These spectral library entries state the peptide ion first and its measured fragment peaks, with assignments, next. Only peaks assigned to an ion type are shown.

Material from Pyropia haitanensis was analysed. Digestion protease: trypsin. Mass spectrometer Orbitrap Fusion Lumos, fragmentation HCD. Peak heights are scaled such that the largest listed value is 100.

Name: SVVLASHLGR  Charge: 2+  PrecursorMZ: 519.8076
- (640.3546,100) y6
- (753.4385,87) y7
- (852.5054,66) y8
- (569.3177,53) y5
- (159.1126,45) a2
- (286.1712,40) b3
- (187.1070,37) b2
- (426.7563,24) y8++
- (482.2790,16) y4
- (377.2233,15) y7++
- (285.1636,10) y5++
- (175.1182,9) y1
- (345.2291,9) y3
ID confidence: very high, 99%

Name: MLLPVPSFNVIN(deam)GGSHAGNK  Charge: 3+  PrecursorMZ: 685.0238
- (842.3774,100) y9
- (217.1360,90) a2
- (245.1312,76) b2
- (750.3689,69) y15++
- (955.4607,59) y10
- (169.1326,34) int. PV-CO
- (727.3489,33) y8
- (545.2744,28) int. PSFNV
- (1499.7222,24) y15
- (446.2048,22) int. PSFN
- (679.3365,22) prec-NH3+++
- (197.1271,20) int. PV
- (1168.5698,14) y12
- (358.2158,14) b3
- (741.8617,12) y15-NH3++
- (642.3292,12) int. PVPSFN
- (1054.5369,11) y11
- (824.3669,11) y9-H2O
- (679.0085,10) prec-H2O+++
- (199.1799,10) int. LL-CO
- (526.2759,9) y5
- (389.2133,8) y4
- (952.5101,8) y19-H2O++
- (738.4118,7) b7
- (937.4620,7) y10-H2O
- (227.1750,7) int. LL
ID confidence: very high, 99%